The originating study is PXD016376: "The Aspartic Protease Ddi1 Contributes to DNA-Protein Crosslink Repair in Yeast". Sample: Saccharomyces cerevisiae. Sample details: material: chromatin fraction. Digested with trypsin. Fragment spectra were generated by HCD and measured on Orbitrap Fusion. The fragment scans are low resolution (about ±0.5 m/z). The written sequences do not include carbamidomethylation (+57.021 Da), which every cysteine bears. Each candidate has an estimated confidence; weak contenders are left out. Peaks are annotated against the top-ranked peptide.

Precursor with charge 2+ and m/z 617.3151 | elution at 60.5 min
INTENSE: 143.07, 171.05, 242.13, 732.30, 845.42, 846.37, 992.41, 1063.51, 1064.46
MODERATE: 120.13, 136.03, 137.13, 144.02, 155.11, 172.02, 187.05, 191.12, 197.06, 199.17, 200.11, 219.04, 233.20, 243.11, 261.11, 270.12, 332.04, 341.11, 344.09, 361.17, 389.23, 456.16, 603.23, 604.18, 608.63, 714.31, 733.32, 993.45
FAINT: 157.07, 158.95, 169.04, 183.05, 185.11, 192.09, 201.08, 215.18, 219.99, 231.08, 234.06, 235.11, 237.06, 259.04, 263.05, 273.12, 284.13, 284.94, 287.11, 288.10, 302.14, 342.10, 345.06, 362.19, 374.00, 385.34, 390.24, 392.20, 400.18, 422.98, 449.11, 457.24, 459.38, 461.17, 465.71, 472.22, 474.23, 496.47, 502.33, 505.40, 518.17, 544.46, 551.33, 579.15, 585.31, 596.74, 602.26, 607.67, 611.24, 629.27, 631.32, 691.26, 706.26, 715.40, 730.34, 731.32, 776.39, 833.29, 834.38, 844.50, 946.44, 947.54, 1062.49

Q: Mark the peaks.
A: 143.07 is a2, 171.05 is b2, 845.42 is y7, 242.13 is b3, 732.30 is y6, 1063.51 is y9, 992.41 is y8, 1064.46 is y9 iso1, 846.37 is y7 iso1, 603.23 is y5, 120.13 is Imm-F, 993.45 is y8 iso1, 733.32 is y6 iso1, 341.11 is y3, 456.16 is y4, 361.17 is a4, 389.23 is b4, 604.18 is y5 iso1, 270.12 is y2, 714.31 is y6-H2O, 155.11 is y1, 715.40 is y6-H2O iso1, 502.33 is b5, 585.31 is y5-H2O, 946.44 is b9-H2O, 631.32 is b6

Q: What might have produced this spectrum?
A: GIAFLEFDADK(+8) (prob. 99%)

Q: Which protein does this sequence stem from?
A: Nucleolar protein 6 (NOP6, Q07623), residues 113 to 123.